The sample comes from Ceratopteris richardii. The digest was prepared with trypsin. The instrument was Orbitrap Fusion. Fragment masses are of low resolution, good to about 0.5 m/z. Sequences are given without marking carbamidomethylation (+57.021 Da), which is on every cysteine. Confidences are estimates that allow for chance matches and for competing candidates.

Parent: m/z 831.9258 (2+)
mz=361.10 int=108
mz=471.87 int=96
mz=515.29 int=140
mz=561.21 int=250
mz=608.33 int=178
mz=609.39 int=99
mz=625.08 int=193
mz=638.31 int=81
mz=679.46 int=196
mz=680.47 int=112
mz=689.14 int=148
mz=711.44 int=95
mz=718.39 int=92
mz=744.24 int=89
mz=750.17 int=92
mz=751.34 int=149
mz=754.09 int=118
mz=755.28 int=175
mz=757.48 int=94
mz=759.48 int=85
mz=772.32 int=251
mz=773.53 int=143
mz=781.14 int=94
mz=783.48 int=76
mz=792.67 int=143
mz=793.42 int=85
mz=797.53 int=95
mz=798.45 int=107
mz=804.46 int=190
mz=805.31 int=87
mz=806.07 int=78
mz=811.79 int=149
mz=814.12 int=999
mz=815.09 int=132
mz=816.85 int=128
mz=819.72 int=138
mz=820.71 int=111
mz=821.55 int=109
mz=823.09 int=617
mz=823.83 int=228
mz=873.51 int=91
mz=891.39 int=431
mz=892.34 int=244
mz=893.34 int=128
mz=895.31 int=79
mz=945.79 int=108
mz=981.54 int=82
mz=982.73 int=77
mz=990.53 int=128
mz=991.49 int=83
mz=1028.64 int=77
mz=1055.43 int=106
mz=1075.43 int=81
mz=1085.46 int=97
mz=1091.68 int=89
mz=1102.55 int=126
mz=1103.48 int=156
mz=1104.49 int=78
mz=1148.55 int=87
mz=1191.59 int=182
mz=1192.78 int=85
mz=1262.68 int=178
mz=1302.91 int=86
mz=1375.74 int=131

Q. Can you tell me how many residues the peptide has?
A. The peptide has 16 residues.

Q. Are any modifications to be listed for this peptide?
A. No modifications to list.

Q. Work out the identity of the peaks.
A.
ion	m/z
parent-H2O 2+	823.09
y9	891.39
b7	772.32
y5	561.21
y9 isotope	892.34
y8	804.46
y12	1191.59
y13	1262.68
b7-NH3	755.28
y14	1375.74
y10	990.53
b11	1102.55
y3	361.10
b11-NH3	1085.46
y8 isotope	805.31
y12 isotope	1192.78
y10 isotope	991.49

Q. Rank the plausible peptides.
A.
1) TWLASNVSSGVAESVR, probability 99%

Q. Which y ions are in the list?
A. y3, y5, y8, y9, y10, y12, y13 and y14.